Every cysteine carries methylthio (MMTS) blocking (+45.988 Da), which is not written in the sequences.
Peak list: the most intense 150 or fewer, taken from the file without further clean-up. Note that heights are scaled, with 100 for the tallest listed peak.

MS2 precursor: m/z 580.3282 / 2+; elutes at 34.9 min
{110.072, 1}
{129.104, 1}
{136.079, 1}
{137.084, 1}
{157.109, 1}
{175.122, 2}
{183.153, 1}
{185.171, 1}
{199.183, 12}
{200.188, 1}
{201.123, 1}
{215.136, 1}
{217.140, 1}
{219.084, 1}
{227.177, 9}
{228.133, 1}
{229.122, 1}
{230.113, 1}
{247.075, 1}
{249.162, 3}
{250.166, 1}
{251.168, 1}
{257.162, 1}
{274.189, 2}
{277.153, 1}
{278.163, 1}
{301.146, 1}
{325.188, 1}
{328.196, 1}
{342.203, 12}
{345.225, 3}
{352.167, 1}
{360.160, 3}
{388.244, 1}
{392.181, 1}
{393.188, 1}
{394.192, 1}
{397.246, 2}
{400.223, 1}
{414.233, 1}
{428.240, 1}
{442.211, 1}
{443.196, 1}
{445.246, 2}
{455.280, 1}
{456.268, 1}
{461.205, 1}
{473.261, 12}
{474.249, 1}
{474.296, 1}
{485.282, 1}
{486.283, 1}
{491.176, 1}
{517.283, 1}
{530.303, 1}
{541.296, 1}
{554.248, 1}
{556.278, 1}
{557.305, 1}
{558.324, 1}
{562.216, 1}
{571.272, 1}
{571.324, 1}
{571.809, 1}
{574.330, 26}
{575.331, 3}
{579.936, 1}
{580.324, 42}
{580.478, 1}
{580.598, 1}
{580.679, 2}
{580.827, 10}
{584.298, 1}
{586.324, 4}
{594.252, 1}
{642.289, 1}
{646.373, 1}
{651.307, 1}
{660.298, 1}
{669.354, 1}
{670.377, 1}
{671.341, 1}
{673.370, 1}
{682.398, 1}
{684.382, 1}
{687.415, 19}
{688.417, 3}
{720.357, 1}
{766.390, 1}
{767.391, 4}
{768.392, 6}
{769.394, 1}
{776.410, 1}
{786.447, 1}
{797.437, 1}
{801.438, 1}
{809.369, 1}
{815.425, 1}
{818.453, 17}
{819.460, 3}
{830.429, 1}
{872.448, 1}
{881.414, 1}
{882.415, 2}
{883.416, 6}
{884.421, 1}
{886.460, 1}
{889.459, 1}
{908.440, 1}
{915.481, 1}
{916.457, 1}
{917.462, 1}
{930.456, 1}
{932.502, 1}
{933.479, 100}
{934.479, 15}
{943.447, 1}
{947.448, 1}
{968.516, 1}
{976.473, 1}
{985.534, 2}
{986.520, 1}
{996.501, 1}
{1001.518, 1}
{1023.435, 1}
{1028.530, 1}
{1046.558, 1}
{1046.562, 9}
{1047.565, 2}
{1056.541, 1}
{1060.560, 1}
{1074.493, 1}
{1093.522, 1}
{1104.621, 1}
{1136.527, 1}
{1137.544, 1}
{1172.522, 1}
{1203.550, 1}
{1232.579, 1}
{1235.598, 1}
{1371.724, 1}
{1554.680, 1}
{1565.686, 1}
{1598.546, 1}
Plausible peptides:
#1 IIDMITQAVR (confidence 0.99)
Modified residues: none
Theoretical neutral mass: 1158.6431 Da
Mass error: -1.1 ppm
Intensity explained: 77%
Bonds covered: 8 of 9
Organism: Trypanosoma brucei
Measured neutral mass: 1158.642 Da
Residues whose order the peaks leave open: T6-Q7
Annotation: y1 175.122; y2 274.189; y3 345.225; y5 574.330; y6 687.415; y7 818.453; y8 933.479; y9 1046.562; b2 227.177; b3 342.203; b5 586.324; b7 815.425; b8 886.460; b9 985.534; y1-H2O 157.109; y2-NH3 257.162; y3-NH3 328.196; y5-NH3 557.305; y6-NH3 670.377; y7-NH3 801.438; y8-H2O 915.481; y8-NH3 916.457; b6-H2O 669.354; b7-H2O 797.437; b9-NH3 968.516; a2 199.183; a5 558.324; parent-H2O++ 571.324; parent-NH3++ 571.809; parent++ 580.324; int ID-CO 201.123; int IT 215.136; int DM-CO 219.084; int ID 229.122; int TQ 230.113; int DM 247.075; int TQA 301.146; int IDM 360.160; int TQAV 400.223; int ITQA 414.233; int DMIT 461.205; a2 iso1 200.188; y5 iso1 575.331; y6 iso1 688.417; y7 iso1 819.460; y8-NH3 iso1 917.462; y8 iso1 934.479; y9 iso1 1047.565

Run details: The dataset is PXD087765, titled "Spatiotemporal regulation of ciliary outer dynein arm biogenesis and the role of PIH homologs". Sample organism: Trypanosoma brucei. Recorded for this sample: genotype: PIH1D1 RNAi knockdown. Digest: trypsin. Instrument = TripleTOF 5600.